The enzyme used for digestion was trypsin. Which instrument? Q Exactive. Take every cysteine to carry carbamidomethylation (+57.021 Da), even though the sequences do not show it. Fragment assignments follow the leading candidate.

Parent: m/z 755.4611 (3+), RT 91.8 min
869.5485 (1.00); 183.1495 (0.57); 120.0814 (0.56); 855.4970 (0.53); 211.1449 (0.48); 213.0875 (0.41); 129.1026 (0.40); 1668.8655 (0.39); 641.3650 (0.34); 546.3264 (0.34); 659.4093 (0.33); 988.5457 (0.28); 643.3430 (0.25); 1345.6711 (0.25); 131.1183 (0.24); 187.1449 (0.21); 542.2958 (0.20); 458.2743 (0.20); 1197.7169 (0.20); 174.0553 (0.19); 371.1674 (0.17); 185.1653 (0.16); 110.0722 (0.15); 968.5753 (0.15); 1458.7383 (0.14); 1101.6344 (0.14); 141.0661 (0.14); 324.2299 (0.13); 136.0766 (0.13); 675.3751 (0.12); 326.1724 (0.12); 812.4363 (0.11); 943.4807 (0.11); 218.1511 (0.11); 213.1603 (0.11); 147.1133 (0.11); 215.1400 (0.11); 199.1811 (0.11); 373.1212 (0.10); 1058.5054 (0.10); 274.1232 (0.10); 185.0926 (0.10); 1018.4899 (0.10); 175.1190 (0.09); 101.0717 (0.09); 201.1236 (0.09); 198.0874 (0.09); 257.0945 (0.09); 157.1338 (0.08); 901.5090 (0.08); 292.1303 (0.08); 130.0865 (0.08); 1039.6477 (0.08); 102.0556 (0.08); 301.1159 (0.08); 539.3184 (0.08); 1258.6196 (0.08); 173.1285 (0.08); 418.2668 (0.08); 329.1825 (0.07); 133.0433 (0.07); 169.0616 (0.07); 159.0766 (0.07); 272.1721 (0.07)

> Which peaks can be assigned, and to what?
147.11: y1
218.15: y2
418.27: y4
546.33: y6
659.41: y7
869.55: y9
1039.65: y11
1197.72: y13
215.14: b2
643.34: b6
855.50: b8
968.58: b9
129.10: y1-H2O
130.09: y1-NH3
201.12: y2-NH3
187.14: a2
301.12: internal DGQ
324.23: internal LPL
329.18: internal GTGL
539.32: internal PLIGAS
101.07: Imm-Q

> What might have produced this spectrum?
TIKDGQIVIVGTGLPLIGASLAK
Posterior probability: 0.99

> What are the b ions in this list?
b2, b6, b8 and b9.

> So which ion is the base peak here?
m/z: 869.5485 | Ion: y9 | Description: the last 9 residues (PLIGASLAK), charge 1+

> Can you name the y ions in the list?
y1, y2, y4, y6, y7, y9, y11 and y13.

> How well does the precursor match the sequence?
The calculated m/z comes out at 755.4578, for an error of +4.4 ppm.